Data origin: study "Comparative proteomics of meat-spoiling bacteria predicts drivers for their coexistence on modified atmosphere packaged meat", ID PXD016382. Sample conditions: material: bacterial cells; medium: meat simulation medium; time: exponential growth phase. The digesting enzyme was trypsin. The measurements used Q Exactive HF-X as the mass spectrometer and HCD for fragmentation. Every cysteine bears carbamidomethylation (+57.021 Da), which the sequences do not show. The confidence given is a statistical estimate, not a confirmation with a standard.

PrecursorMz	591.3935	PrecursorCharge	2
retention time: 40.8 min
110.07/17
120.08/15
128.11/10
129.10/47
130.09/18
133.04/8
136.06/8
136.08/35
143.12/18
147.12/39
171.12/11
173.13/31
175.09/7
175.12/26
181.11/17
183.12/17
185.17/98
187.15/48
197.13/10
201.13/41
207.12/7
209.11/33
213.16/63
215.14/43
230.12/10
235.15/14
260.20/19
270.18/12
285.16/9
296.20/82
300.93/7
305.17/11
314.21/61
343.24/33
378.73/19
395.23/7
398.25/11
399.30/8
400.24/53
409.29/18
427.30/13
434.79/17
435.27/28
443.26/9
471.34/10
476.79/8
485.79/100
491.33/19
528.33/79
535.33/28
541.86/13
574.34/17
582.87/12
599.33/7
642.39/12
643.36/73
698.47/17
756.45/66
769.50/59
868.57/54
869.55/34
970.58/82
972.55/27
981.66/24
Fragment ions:
296.20 → b3-H2O
314.21 → b3
769.50 → y7
868.57 → y8
129.10 → y1-H2O
201.13 → b2
147.12 → y1
343.24 → y3
173.13 → a2
981.66 → y9
491.33 → y9++
130.09 → y1-NH3
698.47 → y6
434.79 → y8++
183.12 → b2-H2O
541.86 → y10++
398.25 → IVAN internal
471.34 → y4
285.16 → VAN internal
Leading candidate: VTIVANLKPVK
Posterior probability: 99%
Calculated mass: 1180.7543 Da | Precursor mass error: +15.3 ppm | Cleavages seen: 8 of 10 | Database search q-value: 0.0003 | Taxon: Brochothrix thermosphacta | Neutral mass: 1180.772 Da | Residues whose order the peaks leave open: N6-L7, P9-V10
Further peaks fit a co-eluting peptide: LVTLLDKPAGR (2+, m/z 591.87): y1 175.12, b2 213.16, y4 400.24, b4 427.30, y5 528.33, y6 643.36, y7 756.45, y9 970.58